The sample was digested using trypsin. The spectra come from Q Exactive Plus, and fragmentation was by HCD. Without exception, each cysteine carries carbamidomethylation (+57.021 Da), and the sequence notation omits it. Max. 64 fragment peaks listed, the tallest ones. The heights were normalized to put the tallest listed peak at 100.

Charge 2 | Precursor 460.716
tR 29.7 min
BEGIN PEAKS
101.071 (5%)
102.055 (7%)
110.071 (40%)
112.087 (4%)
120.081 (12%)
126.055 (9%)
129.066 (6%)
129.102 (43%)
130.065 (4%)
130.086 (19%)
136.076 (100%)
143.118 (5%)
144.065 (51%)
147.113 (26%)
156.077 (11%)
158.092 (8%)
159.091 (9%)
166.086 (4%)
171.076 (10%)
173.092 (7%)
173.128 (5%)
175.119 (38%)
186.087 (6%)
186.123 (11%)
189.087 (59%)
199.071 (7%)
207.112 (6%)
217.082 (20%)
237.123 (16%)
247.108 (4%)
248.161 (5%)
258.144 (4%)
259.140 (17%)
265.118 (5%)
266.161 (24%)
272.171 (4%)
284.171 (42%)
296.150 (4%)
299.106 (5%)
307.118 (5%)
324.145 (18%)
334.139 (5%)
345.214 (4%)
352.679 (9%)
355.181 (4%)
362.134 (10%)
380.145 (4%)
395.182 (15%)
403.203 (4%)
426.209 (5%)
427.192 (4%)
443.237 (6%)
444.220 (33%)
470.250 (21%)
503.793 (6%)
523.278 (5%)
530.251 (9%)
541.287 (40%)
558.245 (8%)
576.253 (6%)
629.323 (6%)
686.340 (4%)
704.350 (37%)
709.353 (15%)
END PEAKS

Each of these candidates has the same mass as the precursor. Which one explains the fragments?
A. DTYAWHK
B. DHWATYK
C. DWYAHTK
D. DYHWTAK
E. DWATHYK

The answer is A, DTYAWHK.

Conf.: very strong
Fragment annotation: 136.076 [immonium Y] | 189.087 [a(2)] | 129.102 [y(1)-H2O] | 284.171 [y(2)] | 110.071 [immonium H] | 541.287 [y(4)] | 704.350 [y(5)] | 147.113 [y(1)] | 266.161 [y(2)-H2O] | 470.250 [y(3)] | 217.082 [b(2)] | 130.086 [y(1)-NH3] | 324.145 [internal-WH] | 237.123 [internal-TY-CO] | 395.182 [internal-AWH] | 362.134 [b(3)-H2O] | 159.091 [immonium W] | 352.679 [y(5)^2+] | 558.245 [internal-YAWH] | 199.071 [b(2)-H2O] | 265.118 [internal-TY] | 523.278 [y(4)-H2O] | 247.108 [internal-TY-H2O] | 296.150 [internal-WH-CO] | 380.145 [b(3)] | 403.203 [y(6)^2+]